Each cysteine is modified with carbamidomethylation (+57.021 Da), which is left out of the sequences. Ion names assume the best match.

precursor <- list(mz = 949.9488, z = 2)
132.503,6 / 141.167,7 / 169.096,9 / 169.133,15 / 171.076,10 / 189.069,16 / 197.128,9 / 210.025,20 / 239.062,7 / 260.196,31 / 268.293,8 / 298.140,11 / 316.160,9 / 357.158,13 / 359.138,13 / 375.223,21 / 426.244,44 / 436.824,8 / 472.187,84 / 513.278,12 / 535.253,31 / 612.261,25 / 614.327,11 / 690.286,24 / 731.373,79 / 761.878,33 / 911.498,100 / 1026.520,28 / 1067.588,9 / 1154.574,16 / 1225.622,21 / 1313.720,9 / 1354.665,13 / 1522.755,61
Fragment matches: 426.24: y4, 513.28: y5 +S, 614.33: y6 +T, 911.50: y9 +PSL, 1026.52: y10 +D, 1154.57: y11 +Q, 1225.62: y12 +A, 1354.67: y13 +E, 1522.76: y15 +PA, 761.88: y15++, 189.07: b2 +GM, 359.14: b4-H2O, 169.10: int. PA, 298.14: int. PAE, 612.26: int. PAEAQD
Interpretation: GMSTPAEAQDPSLTSPPGR (confidence 99%)
Elemental formula: C78H127N23O30S | Monoisotopic mass: 1897.8840 Da | Mass error: -0.5 ppm | Cleavages seen: 10 of 18 | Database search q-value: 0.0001 | Precursor neutral mass: 1897.883 Da | Residues the ladder does not order: G1-M2, S3-T4, P5-A6, P11-L13, P16-R19

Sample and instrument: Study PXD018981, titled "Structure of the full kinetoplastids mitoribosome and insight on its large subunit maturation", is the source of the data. Species in the dataset: Leishmania tarentolae and Trypanosoma cruzi cruzi. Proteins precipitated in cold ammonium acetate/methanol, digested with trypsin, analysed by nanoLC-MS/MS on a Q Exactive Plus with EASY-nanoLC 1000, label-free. Peptides were generated by digestion with trypsin.